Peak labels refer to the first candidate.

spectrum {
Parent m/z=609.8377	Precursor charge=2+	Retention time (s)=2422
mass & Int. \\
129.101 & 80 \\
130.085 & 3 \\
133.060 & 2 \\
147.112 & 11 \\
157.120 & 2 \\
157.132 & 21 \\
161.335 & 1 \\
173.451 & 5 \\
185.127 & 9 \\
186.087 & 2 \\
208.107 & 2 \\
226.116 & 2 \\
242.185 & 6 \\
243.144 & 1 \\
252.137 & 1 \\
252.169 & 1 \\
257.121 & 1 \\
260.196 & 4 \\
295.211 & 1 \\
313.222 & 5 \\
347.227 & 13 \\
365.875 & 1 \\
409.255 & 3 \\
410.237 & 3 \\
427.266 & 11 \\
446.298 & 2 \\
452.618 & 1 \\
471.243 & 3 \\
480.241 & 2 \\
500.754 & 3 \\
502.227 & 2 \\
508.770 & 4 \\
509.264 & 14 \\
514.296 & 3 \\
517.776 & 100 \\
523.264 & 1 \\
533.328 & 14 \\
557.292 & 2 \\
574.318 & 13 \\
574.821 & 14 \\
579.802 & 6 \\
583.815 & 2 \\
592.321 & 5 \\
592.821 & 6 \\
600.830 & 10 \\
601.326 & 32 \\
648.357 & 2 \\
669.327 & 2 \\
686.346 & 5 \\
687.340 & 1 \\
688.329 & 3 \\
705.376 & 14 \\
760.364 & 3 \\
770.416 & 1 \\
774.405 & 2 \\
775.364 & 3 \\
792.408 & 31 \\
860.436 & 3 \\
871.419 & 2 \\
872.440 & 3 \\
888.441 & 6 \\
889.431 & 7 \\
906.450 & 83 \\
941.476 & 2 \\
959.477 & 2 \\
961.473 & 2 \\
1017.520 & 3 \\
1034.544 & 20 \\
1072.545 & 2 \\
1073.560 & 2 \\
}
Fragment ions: y1-H2O (129.101); y1-NH3 (130.085); y1 (147.112); a2 (157.132); b2 (185.127); y2-H2O (242.185); int(KN) (243.144); y2 (260.196); b3-H2O (295.211); b3 (313.222); y3 (347.227); b4-H2O (409.255); b4-NH3 (410.237); b4 (427.266); y4 (446.298); b10(2+) (480.241); y10-H2O(2+) (508.770); y10-NH3(2+) (509.264); b5 (514.296); y10(2+) (517.776); y5 (533.328); y11(2+) (574.318); y11(2+) 13C (574.821); prec-H2O(2+) (600.830); prec-NH3(2+) (601.326); y6 (648.357); b7 (686.346); y7 (705.376); y8-H2O (774.405); y8 (792.408); b9 (872.440); y9-H2O (888.441); y9-NH3 (889.431); y9 (906.450); b10-H2O (941.476); b10 (959.477); y10-NH3 (1017.520); y10 (1034.544)
First choice: ALKNSGDSVSLK
Match confidence: 0.99
Modified residues: none
Chemical formula: C51H91N15O19
Theoretical neutral mass: 1217.6616 Da
Intensity explained: 88%
Backbone bonds with an ion: 11 of 11
Observed mass: 1217.661 Da
Order taken from the database: none

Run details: Conditions of this sample: material: cell lysate; treatment: vehicle (DMSO); time: 4 h. The digesting enzyme was trypsin. Instrument used: Orbitrap Fusion.